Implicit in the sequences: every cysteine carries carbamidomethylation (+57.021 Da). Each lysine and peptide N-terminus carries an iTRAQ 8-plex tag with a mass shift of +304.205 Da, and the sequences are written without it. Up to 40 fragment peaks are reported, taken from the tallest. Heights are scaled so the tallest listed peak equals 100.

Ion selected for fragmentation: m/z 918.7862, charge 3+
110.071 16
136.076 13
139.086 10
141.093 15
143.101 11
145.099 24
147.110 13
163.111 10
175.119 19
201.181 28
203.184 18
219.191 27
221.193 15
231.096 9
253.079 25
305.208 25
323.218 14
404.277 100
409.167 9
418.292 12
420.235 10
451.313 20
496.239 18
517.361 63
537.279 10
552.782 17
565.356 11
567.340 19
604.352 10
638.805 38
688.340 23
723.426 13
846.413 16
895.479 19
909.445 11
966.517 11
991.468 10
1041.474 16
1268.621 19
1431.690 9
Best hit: VIPNFM[+15.9949]CQGGDFTAGN[+0.9840]GTGGK picked at isotope +1
Chance of being right: 80%
Lower-ranked matches: VIPN[+0.9840]FM[+15.9949]CQGGDFTAGN[+0.9840]GTGGK, probability 5%
Observed mass: 2753.337 Da (M+1 peak)
Fragment matches under the best match:
305.208: whole tag
404.277: b1
451.313: y1
517.361: b2
565.356: y3
723.426: y5
895.479: y7
966.517: y8

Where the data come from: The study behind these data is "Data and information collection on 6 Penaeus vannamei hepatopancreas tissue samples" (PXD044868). The sample under study is from Penaeus vannamei. Sample conditions: material: hepatopancreas; treatment: white spot syndrome virus infection; time: 12 h post infection. Digestion: trypsin. The mass spectrometer used for acquisition was Q Exactive HF.